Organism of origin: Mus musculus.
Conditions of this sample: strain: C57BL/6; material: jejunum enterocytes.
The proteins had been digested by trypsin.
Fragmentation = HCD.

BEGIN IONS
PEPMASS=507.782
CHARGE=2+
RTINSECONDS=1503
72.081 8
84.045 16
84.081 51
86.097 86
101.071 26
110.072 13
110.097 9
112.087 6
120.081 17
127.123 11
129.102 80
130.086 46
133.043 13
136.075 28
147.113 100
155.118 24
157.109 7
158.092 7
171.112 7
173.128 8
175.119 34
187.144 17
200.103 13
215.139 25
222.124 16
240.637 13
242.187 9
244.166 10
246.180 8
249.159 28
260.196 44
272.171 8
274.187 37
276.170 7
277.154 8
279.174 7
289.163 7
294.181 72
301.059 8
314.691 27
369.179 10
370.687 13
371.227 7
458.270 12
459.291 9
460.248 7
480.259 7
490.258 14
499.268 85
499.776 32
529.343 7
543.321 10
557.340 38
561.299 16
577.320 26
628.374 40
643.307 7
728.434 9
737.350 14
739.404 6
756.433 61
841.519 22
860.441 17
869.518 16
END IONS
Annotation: 175.119: y1 | 274.187: y2 | 460.248: y4 | 561.299: y5 | 860.441: y8 | 155.118: b1 | 157.109: y1-H2O | 158.092: y1-NH3 | 127.123: a1 | 499.268: precursor-NH3++ | 72.081: immonium V | 84.045: immonium E-H2O | 84.081: immonium K-NH3 | 86.097: immonium L/I | 112.087: immonium R-NH3
Candidate sequences:
1. [Delta:H(2)C(2)]-KGEITGEVR (confidence 0.40)